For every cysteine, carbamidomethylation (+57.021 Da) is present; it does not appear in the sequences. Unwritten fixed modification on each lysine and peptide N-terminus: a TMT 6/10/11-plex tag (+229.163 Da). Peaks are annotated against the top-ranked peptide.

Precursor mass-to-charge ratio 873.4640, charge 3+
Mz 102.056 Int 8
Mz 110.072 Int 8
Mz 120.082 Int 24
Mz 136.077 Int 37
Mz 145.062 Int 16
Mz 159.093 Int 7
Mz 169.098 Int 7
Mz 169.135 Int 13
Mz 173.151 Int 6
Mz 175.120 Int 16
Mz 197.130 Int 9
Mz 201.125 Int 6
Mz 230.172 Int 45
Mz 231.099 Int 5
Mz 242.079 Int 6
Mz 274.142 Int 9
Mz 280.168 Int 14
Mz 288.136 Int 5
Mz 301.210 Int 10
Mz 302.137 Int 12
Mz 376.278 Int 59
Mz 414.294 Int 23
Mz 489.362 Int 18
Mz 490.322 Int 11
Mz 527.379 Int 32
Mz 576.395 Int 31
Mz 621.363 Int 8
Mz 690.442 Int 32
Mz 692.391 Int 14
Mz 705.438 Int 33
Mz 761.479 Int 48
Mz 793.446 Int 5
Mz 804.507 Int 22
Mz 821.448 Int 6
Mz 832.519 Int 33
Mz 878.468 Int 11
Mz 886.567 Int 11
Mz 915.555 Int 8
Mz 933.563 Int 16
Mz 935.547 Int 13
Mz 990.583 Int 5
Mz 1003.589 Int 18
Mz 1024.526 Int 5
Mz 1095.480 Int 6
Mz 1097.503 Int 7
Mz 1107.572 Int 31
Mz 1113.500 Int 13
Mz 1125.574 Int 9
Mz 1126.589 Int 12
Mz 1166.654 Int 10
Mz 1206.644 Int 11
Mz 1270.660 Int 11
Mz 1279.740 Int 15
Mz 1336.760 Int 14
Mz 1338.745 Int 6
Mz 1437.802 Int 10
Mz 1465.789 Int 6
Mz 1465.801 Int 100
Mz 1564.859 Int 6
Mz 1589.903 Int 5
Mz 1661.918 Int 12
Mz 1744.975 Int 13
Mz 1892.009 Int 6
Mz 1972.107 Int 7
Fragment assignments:
mz,ion
376.278,y1
489.362,y2
576.395,y3
705.438,y4
804.507,y5
935.547,y6
1270.660,y9
301.210,b1
414.294,b2
527.379,b3
690.442,b4
761.479,b5
832.519,b6
933.563,b7
990.583,b8
915.555,b7-18
145.062,int. GS
201.125,int. SL
102.056,immonium E
136.077,immonium Y
230.172,intact tag
Peptide call: AIIYAATGN[Deamidated]GSVGDYMVESLK
Posterior probability: 0.90
Monoisotopic mass: 2617.3715 Da | Mass error: -0.5 ppm | Bonds covered: 15 of 20 | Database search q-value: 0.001 | Protein match: Asparaginase (ansA, Q0KAG0) | Species: Cupriavidus necator | Neutral mass: 2617.370 Da | Residues the ladder does not order: N9-V12, G13-Y15

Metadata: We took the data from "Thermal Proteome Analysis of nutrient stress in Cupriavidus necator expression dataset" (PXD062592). The sample under study is from Cupriavidus necator H16. The study examines how Cupriavidus necator H16 responds to nitrogen limitation, which induces PHA bioplastic production. Cells were grown 48 h in minimal gluconate medium with full or limited ammonium. They were compared by expression proteomics and by TMT-labelled thermal proteome profiling of intact cells across a heat gradient. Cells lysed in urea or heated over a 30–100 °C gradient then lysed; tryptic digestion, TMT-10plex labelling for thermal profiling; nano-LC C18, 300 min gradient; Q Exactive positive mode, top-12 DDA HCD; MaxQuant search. Sample details: strain: H16; material: cells. Enzymatic digestion was performed using trypsin. The instrument used was Q Exactive. The software merged each recognised isotope cluster into one peak at charge 1.